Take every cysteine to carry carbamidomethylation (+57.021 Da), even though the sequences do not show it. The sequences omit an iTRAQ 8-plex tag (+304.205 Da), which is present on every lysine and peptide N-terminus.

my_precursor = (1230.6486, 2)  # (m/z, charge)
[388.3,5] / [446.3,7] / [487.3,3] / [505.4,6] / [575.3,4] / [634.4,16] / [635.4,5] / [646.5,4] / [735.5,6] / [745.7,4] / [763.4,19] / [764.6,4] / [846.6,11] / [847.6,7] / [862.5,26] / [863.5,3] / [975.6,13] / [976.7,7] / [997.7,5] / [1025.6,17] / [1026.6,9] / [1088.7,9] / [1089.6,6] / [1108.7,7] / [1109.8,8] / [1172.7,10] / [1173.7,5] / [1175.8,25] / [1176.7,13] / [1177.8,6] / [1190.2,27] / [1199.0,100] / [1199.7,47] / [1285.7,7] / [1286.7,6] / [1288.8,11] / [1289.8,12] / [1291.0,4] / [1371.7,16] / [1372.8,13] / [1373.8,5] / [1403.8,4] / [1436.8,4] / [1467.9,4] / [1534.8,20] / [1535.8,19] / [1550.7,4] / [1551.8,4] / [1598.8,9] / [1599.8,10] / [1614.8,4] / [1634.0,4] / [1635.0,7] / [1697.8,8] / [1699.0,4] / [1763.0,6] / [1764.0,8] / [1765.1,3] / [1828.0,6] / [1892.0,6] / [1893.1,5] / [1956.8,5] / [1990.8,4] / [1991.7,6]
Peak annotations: 446.3 y4, 575.3 y5, 646.5 y6, 846.6 y8, 975.6 y9, 1088.7 y10, 1175.8 y11, 1288.8 y12, 1598.8 y14, 1697.8 y15, 505.4 b2, 634.4 b3, 763.4 b4, 862.5 b5, 1025.6 b6, 1172.7 b7, 1285.7 b8, 1614.8 b11, 487.3 b2-H2O, 745.7 b4-H2O, 1467.9 b10-H2O, 735.5 a4, 997.7 a6, 635.4 b3 iso1, 764.6 b4 iso1, 847.6 y8 iso1, 863.5 b5 iso1, 976.7 y9 iso1, 1026.6 b6 iso1, 1089.6 y10 iso1, 1173.7 b7 iso1, 1176.7 y11 iso1, 1286.7 b8 iso1, 1599.8 y14 iso1, 1699.0 y15 iso1
Proposed sequence: TVEEVYM[+15.9949]LSIESLAEVTAR
Estimated probability: 99%
Modified residues: oxidation on M7 | Formula: C100[13C]7H178N25[15N]O37S | Calculated monoisotopic mass: 2459.2772 Da | Precursor error: +2.2 ppm | Matched intensity: 46% | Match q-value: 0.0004 | From protein: Family with sequence similarity 114, member A1 (Fam114a1, A0A8I5ZXD6) | Location: 457-475 | Order not shown by the fragments: T1-V2, S12-L13, V16-R19

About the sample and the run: Material from Rattus rattus was analysed. Conditions of this sample: material: INS-1E insulinoma cells; strain: INS-1E. enzyme=trypsin. Peptides were fragmented with CID and the spectra were recorded on LTQ Orbitrap Velos. Fragment masses are of low resolution, good to about 0.5 m/z.